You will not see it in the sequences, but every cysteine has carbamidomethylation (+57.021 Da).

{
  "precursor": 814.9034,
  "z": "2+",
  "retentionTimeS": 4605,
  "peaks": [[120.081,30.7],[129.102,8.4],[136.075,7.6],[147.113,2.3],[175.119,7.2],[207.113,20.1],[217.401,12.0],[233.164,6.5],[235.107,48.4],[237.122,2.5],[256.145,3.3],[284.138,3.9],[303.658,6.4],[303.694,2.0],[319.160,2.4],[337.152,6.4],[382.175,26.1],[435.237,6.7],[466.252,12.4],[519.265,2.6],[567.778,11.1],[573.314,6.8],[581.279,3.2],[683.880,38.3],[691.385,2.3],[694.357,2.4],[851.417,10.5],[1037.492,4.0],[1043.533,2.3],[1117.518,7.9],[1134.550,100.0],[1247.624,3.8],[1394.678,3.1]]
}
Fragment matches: y1 (175.119) | y3 (435.237) | y5 (691.385) | y6 (851.417) | y7 (1037.492) | y8 (1134.550) | y8++ (567.778) | y9 (1247.624) | b2 (235.107) | b3 (382.175) | y8-NH3 (1117.518) | a2 (207.113) | internal PW-CO (256.145) | internal PW (284.138) | imm F (120.081) | imm Y (136.075)
Call: SFFIPWCQKPYR
Estimated confidence: confident
Mods: only the fixed ones | Elemental formula: C79H109N19O17S | Monoisotopic mass: 1627.7970 Da | Share of listed intensity explained: 71% | Backbone bonds with an ion: 8 of 11 | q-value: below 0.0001 | Protein: Dipeptidase (IGS65_001815, A0AAX1K648) | Protein positions: 263-274 | Order not fixed by the main ion series: S1-F2, Q8-K9, P10-Y11

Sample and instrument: Source species: Streptococcus mutans serotype C. Conditions of this sample: material: cytoplasmic membrane; medium: Terleckyj defined medium; genotype: wild type. Protease used: trypsin. Measurements were performed with Q Exactive HF as the instrument.